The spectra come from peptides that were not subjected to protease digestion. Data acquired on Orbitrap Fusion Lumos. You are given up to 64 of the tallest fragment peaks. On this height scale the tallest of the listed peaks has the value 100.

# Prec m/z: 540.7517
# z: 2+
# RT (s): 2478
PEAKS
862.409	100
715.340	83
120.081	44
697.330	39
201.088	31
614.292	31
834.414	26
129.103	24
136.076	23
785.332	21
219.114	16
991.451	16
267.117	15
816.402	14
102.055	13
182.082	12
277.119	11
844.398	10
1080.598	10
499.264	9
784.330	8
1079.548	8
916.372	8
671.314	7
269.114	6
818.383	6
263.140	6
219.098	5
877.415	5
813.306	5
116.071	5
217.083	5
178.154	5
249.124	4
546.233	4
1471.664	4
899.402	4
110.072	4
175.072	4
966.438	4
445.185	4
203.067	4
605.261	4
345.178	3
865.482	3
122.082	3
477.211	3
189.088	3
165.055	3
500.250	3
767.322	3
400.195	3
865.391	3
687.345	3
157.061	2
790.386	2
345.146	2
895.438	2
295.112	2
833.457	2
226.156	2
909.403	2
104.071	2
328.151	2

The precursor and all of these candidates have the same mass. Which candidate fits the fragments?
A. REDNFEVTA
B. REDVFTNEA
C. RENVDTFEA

It is C, RENVDTFEA. Tally of matched b and y ions: 1 for A, 4 for B and 7 for C.

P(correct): 0.99
Annotation: immonium E at 102.055, immonium F at 120.081, internal DT-CO at 189.088, y2-H2O at 201.088, internal DT at 217.083, y2 at 219.098, internal TF at 249.124, internal FE at 277.119, b3 at 400.195, b4 at 499.264, b5 at 614.292, a6 at 687.345, b6-H2O at 697.330, b6 at 715.340, a7 at 834.414, b7-H2O at 844.398, b7 at 862.409, b8 at 991.451